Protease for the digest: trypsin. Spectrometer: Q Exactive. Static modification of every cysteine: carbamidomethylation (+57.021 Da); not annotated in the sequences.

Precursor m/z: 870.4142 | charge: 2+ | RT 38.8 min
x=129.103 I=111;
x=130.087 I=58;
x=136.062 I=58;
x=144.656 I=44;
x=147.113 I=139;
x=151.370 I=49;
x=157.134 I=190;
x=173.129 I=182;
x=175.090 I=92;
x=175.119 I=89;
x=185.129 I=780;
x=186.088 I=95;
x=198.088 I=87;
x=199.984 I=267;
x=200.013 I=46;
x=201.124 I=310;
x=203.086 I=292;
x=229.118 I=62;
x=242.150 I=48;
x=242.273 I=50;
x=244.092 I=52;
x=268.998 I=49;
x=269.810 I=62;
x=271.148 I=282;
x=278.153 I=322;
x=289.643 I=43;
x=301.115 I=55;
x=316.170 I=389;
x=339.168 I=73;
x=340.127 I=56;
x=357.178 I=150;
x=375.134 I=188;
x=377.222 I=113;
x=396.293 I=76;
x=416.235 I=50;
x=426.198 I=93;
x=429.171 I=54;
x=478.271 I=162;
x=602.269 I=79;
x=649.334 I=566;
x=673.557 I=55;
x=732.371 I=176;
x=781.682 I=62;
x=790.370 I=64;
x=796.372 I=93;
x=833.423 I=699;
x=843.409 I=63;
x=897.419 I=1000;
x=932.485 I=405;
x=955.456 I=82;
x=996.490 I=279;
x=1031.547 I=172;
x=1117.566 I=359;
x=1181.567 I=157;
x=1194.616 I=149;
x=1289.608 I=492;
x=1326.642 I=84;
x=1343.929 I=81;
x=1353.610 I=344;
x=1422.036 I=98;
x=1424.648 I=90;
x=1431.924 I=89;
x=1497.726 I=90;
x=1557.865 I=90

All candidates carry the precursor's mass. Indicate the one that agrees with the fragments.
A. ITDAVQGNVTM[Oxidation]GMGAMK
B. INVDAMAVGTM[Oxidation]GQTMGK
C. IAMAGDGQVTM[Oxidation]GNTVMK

Final answer: C, IAMAGDGQVTM[Oxidation]GNTVMK.

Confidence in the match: secure
Fragment annotation:
897.419 → y(8)
185.129 → b(2)
833.423 → y(8)-CH4SO
649.334 → y(6)
932.485 → y(9)-CH4SO
316.170 → b(3)
1117.566 → y(11)-CH4SO
1353.610 → y(13)
278.153 → y(2)
201.124 → int VT
203.086 → int AM
996.490 → y(9)
157.134 → a(2)
375.134 → int MAGD
173.129 → int VT-CO
732.371 → y(7)-CH4SO
478.271 → y(4)
1181.567 → y(11)
147.113 → y(1)
377.222 → y(3)
129.103 → y(1)-H2O
186.088 → int GQ
796.372 → y(7)
175.090 → int AM-CO
1424.648 → y(14)
843.409 → b(9)
130.087 → y(1)-NH3
301.115 → int DGQ
244.092 → int AGD